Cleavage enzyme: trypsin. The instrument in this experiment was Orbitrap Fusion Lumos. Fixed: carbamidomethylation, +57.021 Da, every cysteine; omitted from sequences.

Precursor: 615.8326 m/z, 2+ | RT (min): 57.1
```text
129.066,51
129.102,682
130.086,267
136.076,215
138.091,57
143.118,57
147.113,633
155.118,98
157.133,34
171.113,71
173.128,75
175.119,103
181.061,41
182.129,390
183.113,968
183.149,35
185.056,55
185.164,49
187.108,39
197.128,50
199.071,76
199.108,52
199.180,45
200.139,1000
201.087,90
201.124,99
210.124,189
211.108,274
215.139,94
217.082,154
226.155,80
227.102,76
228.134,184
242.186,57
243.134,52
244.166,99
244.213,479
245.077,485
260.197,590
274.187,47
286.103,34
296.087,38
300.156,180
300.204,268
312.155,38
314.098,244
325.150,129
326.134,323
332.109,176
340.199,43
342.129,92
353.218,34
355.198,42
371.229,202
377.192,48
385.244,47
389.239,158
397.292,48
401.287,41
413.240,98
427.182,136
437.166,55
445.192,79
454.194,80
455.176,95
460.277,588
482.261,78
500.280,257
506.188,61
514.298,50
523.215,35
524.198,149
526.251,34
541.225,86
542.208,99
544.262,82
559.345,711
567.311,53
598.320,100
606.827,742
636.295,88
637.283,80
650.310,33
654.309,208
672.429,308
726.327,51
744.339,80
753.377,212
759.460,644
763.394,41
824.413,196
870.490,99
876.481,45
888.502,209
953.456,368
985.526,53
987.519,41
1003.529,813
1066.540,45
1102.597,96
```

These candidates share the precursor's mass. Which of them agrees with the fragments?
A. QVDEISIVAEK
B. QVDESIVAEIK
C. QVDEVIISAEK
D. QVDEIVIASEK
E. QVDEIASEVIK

Answer: B, QVDESIVAEIK. Matched b and y fragment ions: 7 for A, 11 for B, 6 for C, 6 for D and 7 for E.

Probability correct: 0.99
Peaks accounted for:
129.102: y1-H2O
130.086: y1-NH3
143.118: internal VA-CO
147.113: y1
171.113: internal VA
173.128: internal SI-CO
183.113: internal SI-H2O
199.071: internal ES-H2O
200.139: a2
201.087: internal AE
201.124: internal SI
210.124: b2-H2O
211.108: b2-NH3
215.139: internal EI-CO
217.082: internal ES
228.134: b2
242.186: y2-H2O
243.134: internal EI
245.077: internal DE
260.197: y2
300.156: internal VAE
314.098: internal DES-H2O
325.150: b3-H2O
326.134: b3-NH3
332.109: internal DES
371.229: y3-H2O
389.239: y3
413.240: internal IVAE
445.192: internal DESI
454.194: b4-H2O
455.176: b4-NH3
460.277: y4
541.225: b5-H2O
542.208: b5-NH3
559.345: y5
606.827: parent-H2O^2+
654.309: b6-H2O
672.429: y6
753.377: b7-H2O
759.460: y7
824.413: b8-H2O
870.490: y8-H2O
888.502: y8
953.456: b9-H2O
985.526: y9-H2O
1003.529: y9
1066.540: b10-H2O
1102.597: y10